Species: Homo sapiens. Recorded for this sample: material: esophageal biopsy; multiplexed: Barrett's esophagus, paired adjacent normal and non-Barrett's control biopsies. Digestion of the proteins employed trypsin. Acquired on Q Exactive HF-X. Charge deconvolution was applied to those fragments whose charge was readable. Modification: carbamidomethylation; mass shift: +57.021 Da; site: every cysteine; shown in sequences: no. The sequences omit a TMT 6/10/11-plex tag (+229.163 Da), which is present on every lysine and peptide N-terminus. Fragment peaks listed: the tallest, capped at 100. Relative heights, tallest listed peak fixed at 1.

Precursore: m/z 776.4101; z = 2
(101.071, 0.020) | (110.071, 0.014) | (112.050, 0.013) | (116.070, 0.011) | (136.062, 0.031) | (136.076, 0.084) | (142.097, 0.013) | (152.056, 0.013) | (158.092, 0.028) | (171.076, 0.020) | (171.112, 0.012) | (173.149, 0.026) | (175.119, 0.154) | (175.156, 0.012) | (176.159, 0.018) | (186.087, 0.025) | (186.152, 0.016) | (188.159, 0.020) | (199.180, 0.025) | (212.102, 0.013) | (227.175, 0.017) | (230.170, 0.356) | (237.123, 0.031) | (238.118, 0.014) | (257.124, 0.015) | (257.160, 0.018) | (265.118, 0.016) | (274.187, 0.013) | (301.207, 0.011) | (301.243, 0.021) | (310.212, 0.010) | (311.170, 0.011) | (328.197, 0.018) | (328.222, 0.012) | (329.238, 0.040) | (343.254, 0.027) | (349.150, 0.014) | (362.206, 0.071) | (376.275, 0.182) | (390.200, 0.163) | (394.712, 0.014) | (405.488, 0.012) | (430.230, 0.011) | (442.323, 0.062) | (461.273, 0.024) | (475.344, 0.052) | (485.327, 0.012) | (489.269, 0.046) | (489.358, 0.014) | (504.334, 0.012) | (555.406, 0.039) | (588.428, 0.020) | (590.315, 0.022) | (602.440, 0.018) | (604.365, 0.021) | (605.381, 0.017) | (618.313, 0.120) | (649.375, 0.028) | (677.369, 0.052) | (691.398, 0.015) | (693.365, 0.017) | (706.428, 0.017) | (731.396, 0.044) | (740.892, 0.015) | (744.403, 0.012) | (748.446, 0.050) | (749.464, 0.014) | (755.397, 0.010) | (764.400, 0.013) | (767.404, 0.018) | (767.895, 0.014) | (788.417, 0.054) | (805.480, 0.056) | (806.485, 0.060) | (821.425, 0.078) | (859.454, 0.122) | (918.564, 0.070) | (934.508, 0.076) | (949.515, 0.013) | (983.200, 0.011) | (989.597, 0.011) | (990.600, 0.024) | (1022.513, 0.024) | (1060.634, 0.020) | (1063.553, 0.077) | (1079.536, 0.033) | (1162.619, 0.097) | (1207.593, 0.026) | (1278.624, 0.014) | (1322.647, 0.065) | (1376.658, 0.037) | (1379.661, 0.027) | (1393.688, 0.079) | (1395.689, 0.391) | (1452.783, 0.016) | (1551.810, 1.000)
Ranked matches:
#1 CVELGAYGQAVR (prob. 0.99)
PTMs: only the fixed ones
Mass error: -1.4 ppm
Share of listed intensity explained: 58%
Protein: Vacuolar protein sorting-associated protein 51 homolog (VPS51, Q9UID3)
Species: Homo sapiens
Ions assigned: 1551.810 precursor, 230.170 intact tag, 390.200 b(1), 175.119 y(1), 859.454 b(6), 618.313 b(3), 1162.619 y(11), 136.076 imm Y, 821.425 y(8), 1063.553 y(10), 934.508 y(9), 362.206 a(1), 788.417 b(5), 489.269 b(2), 731.396 b(4), 1079.536 b(8), 158.092 y(1)-NH3, 1207.593 b(9), 461.273 a(2), 1022.513 b(7), 590.315 a(3), 101.071 imm Q, 767.404 precursor-H2O++, 257.160 y(2)-NH3, 328.197 y(3)-NH3, 693.365 y(6), 257.124 int(GQA), 767.895 precursor-NH3++, 349.150 int(YGQ), 1278.624 b(10), 764.400 y(7), 274.187 y(2)